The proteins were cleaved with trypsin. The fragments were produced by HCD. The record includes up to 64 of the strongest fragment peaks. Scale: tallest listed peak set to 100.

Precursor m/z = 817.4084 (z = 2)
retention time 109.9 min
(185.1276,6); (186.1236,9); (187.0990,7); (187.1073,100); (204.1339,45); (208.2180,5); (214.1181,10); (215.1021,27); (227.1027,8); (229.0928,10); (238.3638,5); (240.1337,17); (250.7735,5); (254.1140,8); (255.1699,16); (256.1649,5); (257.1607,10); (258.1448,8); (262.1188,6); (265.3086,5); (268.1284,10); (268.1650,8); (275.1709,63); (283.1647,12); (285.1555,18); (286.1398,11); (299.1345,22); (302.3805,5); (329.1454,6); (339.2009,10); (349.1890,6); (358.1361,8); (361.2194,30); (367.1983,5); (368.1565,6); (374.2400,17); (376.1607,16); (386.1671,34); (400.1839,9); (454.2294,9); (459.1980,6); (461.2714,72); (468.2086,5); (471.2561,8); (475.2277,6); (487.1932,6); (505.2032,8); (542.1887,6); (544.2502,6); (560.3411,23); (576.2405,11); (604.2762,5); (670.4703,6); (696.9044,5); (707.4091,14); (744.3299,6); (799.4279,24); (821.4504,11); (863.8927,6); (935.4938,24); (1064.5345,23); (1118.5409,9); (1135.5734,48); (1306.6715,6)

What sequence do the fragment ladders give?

Precursor at m/z 817.4084 and 2+, hence neutral mass 1632.802 Da.

y series, read from the C-terminus, beginning at water plus a proton (19.018):
y2 204.1339: +185.1161 = possibly G + K
y3 275.1709: +71.0370 = A
y4 374.2400: +99.0691 = V
y5 461.2714: +87.0314 = S
y6 560.3411: +99.0697 = V
y7 707.4091: +147.0680 = F
y8 821.4504: +114.0413 = N
y9 935.4938: +114.0434 = N
y10 1064.5345: +129.0407 = E
y11 1135.5734: +71.0389 = A
From the final y ion to the full peptide (MH+): 498.24 = an open gap

From the N-terminus, the b series, with one proton (1.007) as its origin:
b2 215.1021: +214.0948 = possibly D + V
b3 329.1454: +114.0433 = N
b4 386.1671: +57.0217 = G

Across the two ladders, b 386.1671 to the complement of y 1135.5734: 113.08 = L/I

That gives [214.0948 Da]NGLAENNFVSVA[185.1161 Da]; these steps do not settle the rest. Leu and Ile weigh the same, so both are written L.

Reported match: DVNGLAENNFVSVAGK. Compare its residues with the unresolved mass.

DV weighs 214.095, for the gap of 214.0948.
GK weighs 185.116, for the gap of 185.1161.
Whole peptide: calculated 1632.811 Da, measured 1632.802.

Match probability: 0.90
Marked peaks: int LA at 185.1276, y2-H2O at 186.1236, a2 at 187.1073, y2 at 204.1339, int VN at 214.1181, b2 at 215.1021, int NN at 229.0928, y3-H2O at 257.1607, y3-NH3 at 258.1448, int NF at 262.1188, y3 at 275.1709, int NGL at 285.1555, b3 at 329.1454, int ENN at 358.1361, b4-H2O at 368.1565, y4 at 374.2400, int NNF at 376.1607, b4 at 386.1671, y5 at 461.2714, int NNFV at 475.2277, int ENNF at 505.2032, y6 at 560.3411, y7 at 707.4091, y8 at 821.4504, y9 at 935.4938, y10 at 1064.5345, y11-NH3 at 1118.5409, y11 at 1135.5734